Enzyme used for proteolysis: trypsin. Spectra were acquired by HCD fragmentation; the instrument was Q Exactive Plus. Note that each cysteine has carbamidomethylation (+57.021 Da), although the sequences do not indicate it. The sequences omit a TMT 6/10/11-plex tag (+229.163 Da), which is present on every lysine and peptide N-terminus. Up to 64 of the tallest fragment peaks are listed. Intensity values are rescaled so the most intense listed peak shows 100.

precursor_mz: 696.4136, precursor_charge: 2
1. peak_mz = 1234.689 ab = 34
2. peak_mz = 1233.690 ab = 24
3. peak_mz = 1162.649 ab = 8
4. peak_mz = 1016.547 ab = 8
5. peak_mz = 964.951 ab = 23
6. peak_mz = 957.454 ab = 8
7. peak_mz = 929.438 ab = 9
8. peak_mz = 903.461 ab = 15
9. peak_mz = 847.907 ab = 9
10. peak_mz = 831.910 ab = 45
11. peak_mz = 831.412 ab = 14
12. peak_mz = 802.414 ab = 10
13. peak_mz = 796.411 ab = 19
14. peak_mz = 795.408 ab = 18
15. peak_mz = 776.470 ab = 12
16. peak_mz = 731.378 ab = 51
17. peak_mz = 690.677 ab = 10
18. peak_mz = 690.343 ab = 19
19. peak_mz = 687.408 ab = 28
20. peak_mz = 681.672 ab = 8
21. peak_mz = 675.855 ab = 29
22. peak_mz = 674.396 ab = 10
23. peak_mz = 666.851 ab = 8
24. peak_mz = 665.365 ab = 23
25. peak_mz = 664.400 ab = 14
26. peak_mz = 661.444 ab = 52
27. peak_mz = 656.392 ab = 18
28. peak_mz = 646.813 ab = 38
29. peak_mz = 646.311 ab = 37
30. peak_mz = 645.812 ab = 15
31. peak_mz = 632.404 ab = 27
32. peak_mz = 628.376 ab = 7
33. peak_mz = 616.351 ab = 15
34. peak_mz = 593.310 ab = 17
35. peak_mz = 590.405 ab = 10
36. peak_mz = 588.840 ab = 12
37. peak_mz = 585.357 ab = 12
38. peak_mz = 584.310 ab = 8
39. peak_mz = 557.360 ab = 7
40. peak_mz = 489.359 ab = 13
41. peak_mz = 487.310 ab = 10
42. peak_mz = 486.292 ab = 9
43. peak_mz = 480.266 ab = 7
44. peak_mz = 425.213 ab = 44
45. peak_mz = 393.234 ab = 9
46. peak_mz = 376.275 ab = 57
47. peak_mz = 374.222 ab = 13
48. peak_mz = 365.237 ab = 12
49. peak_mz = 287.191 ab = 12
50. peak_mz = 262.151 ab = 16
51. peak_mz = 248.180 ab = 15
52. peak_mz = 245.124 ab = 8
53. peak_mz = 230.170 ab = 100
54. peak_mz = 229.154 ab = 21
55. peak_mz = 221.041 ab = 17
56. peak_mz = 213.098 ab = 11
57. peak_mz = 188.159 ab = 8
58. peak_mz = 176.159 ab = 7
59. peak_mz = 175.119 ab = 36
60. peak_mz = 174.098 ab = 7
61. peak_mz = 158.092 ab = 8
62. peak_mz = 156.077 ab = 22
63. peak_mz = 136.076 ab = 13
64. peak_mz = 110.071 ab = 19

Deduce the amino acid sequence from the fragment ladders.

Precursor m/z 696.4136, charge 2+, neutral mass 1390.813 Da.

Reading the y ions from the C-terminus, with water plus a proton (19.018) as the start:
y1 376.275: +357.257 = K(+229.16)
y2 489.359: +113.084 = L/I
y3 590.405: +101.046 = T
y4 661.444: +71.039 = A
y5 776.470: +115.026 = D
Interval from the last y ion to the full peptide (MH+): 615.35 = a gap of unknown composition

b ions in order from the N-terminus, measured from a proton (1.007):
b1 287.191: +286.184 = G with the terminal +229.16
b2 374.222: +87.031 = S
b3 487.310: +113.088 = L/I
b4 616.351: +129.041 = a gap consistent with E
b5 731.378: +115.027 = D
b6 802.414: +71.036 = A
b7 903.461: +101.047 = T
b8 1016.547: +113.086 = L/I
MH+ less water exceeds the last b ion by 357.26, corresponding to K(+229.16)

What the steps support is GSL(129.041 Da)DATLK; they leave the rest open. L = Leu or Ile.

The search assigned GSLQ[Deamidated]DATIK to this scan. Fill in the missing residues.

The gap of 129.041 is Q[Deamidated], calculated 129.043.
Calculated mass 1390.807 Da; observed 1390.813 Da.

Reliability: 99%
Peak identities: 230.170 [whole tag], 287.191 [b1], 374.222 [b2], 376.275 [y1], 487.310 [b3], 489.359 [y2], 590.405 [y3], 616.351 [b4], 661.444 [y4], 687.408 [p-H2O++], 731.378 [b5], 776.470 [y5], 802.414 [b6], 903.461 [b7], 1016.547 [b8]